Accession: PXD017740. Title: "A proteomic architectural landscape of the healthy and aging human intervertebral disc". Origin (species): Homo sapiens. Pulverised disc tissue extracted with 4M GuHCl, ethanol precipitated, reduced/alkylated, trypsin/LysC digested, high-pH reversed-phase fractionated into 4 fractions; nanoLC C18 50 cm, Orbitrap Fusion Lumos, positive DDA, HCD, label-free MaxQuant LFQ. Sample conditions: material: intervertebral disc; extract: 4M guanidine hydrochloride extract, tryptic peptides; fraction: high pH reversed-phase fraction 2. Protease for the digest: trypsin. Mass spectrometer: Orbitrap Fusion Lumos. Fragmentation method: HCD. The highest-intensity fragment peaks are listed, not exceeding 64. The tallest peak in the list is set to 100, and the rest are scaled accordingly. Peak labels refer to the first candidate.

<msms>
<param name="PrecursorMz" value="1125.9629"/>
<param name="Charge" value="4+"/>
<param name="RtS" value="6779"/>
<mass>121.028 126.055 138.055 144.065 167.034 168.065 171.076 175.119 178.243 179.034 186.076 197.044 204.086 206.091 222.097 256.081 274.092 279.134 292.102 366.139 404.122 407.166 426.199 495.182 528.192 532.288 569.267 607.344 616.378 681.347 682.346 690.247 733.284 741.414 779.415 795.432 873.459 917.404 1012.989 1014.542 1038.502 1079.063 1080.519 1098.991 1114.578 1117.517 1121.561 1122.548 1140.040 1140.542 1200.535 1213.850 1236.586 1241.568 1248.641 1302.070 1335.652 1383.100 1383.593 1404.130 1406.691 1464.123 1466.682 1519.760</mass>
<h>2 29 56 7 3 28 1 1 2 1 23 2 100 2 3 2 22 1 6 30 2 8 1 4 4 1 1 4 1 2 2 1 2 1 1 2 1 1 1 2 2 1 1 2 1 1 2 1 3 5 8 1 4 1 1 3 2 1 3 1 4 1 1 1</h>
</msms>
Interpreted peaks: y4 = 532.288 | y9^2 = 569.267 | y12 = 1466.682 | b3 = 404.122 | HexNAc fragment oxonium = 138.055 | HexNAc fragment oxonium = 144.065 | HexNAc-2H2O oxonium = 168.065 | HexNAc-H2O oxonium = 186.076 | HexNAc oxonium = 204.086 | NeuAc-H2O oxonium = 274.092 | NeuAc oxonium = 292.102 | HexHexNAc oxonium = 366.139 | Hex2HexNAc oxonium = 528.192 | Y0^2 = 1098.991 | Y1^2 = 1200.535 | Y2^2 = 1302.070 | Y3^2 = 1383.100 | Y4^2 = 1464.123 | Y3^2 M+1 = 1383.593
Matches:
  DQC[+57.0215]IVDDITYNVNDTFHK plus an N-glycan near 2304 Da; its composition is open - 90%
Precursor neutral mass: 4499.822 Da